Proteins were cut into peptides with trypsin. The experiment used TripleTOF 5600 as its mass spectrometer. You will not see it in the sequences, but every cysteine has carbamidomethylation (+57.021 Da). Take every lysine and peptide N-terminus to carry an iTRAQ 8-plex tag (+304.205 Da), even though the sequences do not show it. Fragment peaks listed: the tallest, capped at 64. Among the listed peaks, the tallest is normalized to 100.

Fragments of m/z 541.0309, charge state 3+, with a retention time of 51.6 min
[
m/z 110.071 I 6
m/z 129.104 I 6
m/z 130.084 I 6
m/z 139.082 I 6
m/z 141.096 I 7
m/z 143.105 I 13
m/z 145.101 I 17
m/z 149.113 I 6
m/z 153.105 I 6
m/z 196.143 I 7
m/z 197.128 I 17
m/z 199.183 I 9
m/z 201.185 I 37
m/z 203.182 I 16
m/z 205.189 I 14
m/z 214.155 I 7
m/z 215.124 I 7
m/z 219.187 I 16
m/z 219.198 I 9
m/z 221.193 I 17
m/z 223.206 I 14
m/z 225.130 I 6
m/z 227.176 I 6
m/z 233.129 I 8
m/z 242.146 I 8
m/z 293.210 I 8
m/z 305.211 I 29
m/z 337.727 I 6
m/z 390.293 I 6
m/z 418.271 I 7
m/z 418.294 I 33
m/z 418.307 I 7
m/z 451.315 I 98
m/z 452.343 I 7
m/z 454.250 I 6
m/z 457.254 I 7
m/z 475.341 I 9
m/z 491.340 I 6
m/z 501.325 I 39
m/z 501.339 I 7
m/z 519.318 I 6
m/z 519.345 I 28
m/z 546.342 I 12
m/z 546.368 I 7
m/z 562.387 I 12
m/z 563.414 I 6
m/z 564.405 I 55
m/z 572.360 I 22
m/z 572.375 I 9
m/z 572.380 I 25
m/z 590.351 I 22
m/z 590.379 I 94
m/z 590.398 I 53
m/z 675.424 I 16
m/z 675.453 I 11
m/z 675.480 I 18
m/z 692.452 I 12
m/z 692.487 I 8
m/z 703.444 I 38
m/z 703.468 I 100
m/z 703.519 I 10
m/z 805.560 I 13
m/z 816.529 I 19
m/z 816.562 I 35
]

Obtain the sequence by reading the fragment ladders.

The precursor ion (m/z 541.0309, charge 3+) has a neutral mass of 1620.071 Da.

The y-ion series, read from the C-terminus, with a start of 19.018 (water plus a proton):
y1 451.315: +432.297 = K(+304.21)
y2 564.405: +113.090 = L/I
y3 692.452: +128.047 = Q
End of the y ladder to MH+: 928.63 = an open gap

The b ions, taken from the N-terminus, build up from a proton (1.007):
b1 418.294: +417.287 = L/I with the terminal +304.21
b2 519.345: +101.051 = T
b3 590.379: +71.034 = A
b4 703.468: +113.089 = L/I
b5 816.562: +113.094 = L/I

b 816.562 plus y 692.452 differs from the neutral mass plus two protons by 113.07 = L/I

We match the spectrum to LTAILLQIK, calculated mass 1620.080 Da. The ladders do not distinguish L from I.

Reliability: 99%
Interpreted peaks: 703.468 is b4; 451.315 is y1; 590.379 is b3; 564.405 is y2; 816.562 is b5; 418.294 is b1; 305.211 is tag ion; 519.345 is b2; 675.424 is y3-NH3; 805.560 is y4; 562.387 is a3; 692.452 is y3; 199.183 is internal IL-CO; 572.375 is b3-H2O; 501.339 is b2-H2O; 227.176 is internal IL